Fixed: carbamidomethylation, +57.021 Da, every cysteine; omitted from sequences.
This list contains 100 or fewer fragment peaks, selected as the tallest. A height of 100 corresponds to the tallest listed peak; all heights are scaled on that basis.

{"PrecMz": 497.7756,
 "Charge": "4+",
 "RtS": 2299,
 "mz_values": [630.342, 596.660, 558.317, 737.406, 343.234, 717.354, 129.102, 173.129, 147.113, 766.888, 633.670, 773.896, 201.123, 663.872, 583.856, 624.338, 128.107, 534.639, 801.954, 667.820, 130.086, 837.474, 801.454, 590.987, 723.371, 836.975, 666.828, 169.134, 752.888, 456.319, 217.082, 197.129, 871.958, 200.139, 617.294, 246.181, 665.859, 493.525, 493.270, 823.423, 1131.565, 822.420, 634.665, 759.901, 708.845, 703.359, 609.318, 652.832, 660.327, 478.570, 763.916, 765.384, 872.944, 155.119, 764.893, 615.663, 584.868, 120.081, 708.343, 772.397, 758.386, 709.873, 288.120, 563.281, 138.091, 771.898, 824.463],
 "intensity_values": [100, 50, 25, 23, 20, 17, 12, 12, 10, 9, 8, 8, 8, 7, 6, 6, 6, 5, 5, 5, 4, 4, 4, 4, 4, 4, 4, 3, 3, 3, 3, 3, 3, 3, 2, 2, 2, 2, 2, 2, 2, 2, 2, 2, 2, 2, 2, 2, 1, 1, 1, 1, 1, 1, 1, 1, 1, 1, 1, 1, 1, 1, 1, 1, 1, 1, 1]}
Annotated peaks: 147.113 is y1 +K, 246.181 is y2 +V, 343.234 is y3 +P, 456.319 is y4 +L, 583.856 is y10++, 663.872 is y11++ +C, 737.406 is y12++ +F, 801.454 is y13++ +K, 534.639 is y13+++, 836.975 is y14++ +A, 558.317 is y14+++, 596.660 is y15+++ +D, 630.342 is y16+++ +T, 201.123 is b2 +VT, 660.327 is b11++, 717.354 is b12++ +N, 478.570 is b12+++, 766.888 is b13++ +V, 823.423 is b14++ +L, 871.958 is b15++ +P, 129.102 is y1-H2O, 130.086 is y1-NH3, 708.343 is b12-H2O++, 708.845 is b12-NH3++, 173.129 is a2, 493.270 is precursor-H2O++++, 169.134 is PV-CO internal, 197.129 is PV internal, 200.139 is AK internal, 217.082 is TD internal, 288.120 is TDA internal, 120.081 is F immonium, 493.525 is precursor-H2O++++ isotope, 801.954 is y13++ isotope, 837.474 is y14++ isotope
Proposed peptide: VTDAKFCPRPFNVLPVK
Certainty: very strong, 99%
Calculated mass: 1987.0713 Da
Mass error: +1.0 ppm
Measured neutral mass: 1987.073 Da
Stretches of unproven order: P8-F11

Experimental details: The sample: run type: standard. These are HCD spectra. The peptides are synthetic standards.